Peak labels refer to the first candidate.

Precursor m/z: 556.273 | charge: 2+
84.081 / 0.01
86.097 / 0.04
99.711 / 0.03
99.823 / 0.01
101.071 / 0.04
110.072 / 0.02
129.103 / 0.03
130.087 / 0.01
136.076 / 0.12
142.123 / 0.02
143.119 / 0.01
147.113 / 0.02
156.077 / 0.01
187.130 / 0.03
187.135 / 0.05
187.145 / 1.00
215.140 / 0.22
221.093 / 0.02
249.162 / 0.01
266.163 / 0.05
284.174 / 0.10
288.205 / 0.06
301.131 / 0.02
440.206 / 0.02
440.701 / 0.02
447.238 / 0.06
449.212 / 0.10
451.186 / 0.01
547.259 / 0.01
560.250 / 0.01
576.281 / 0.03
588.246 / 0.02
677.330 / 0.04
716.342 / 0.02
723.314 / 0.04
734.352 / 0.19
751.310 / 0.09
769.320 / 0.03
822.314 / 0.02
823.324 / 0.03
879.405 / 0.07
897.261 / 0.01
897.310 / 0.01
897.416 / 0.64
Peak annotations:
84.081: immonium K-NH3
86.097: immonium L/I
110.072: immonium H
129.103: y1-H2O+
130.087: y1-NH3+
136.076: immonium Y
147.113: y1+
187.145: a2+
215.140: b2+
221.093: internal YG
266.163: y2-H2O+
284.174: y2+
301.131: internal YH
440.206: y7-H2O++
440.701: y7-NH3++
447.238: y3+
449.212: y7++
451.186: internal YGTE
576.281: y4+
677.330: y5+
716.342: y6-H2O+
734.352: y6+
879.405: y7-H2O+
897.416: y7+
Peptide call: TIYGTEYHK
Estimated confidence: high, 99%
Modified residues: none
Chemical formula: C51H74N12O16
Explained intensity: 84%
Bonds covered: 7 of 8
Protein: Phosphoserine aminotransferase (serC, A0A2D3L5L3)
Location: 147-155
Species: Prevotella intermedia
Termini: one end was not made by the enzyme

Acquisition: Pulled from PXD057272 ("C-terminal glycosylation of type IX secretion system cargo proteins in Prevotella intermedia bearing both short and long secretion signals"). Biological source: Prevotella intermedia ATCC 25611 = DSM 20706. Recorded for this sample: strain: ATCC 25611; medium: brain-heart infusion and tryptic soy broth with hemin, vitamin K and cysteine; time: 24 h growth. The digesting enzyme was trypsin. Measured on Orbitrap Fusion Lumos (HCD).